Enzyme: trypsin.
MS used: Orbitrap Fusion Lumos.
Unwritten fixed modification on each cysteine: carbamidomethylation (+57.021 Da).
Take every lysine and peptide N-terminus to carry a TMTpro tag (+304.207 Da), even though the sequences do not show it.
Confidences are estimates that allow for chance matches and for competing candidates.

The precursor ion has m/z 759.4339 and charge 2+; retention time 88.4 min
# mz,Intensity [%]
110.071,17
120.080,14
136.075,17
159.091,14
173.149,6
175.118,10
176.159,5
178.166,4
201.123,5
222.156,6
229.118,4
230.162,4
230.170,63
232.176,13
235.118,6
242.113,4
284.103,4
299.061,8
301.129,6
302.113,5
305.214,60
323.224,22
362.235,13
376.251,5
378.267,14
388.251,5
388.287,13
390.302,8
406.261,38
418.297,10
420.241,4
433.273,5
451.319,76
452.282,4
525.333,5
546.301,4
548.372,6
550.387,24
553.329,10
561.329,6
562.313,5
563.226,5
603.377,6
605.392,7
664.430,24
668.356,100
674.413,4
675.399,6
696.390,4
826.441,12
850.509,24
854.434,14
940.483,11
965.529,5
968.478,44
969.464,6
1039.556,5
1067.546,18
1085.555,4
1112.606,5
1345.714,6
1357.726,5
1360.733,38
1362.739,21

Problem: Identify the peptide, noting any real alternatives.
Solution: TFDWNVK
Est. probability: 99%

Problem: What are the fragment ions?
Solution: b3 = 668.356 | y1 = 451.319 | tag ion = 305.214 | b5 = 968.478 | b1 = 406.261 | y4 = 850.509 | y3 = 664.430 | y2 = 550.387 | b6 = 1067.546 | imm. F = 120.080 | b4 = 854.434 | a1 = 378.267 | imm. W = 159.091 | a4 = 826.441 | a5 = 940.483 | b2 = 553.329 | int. WN = 301.129 | a6 = 1039.556 | int. DW = 302.113 | y5 = 965.529 | a2 = 525.333 | y6 = 1112.606 | int. FDWN = 563.226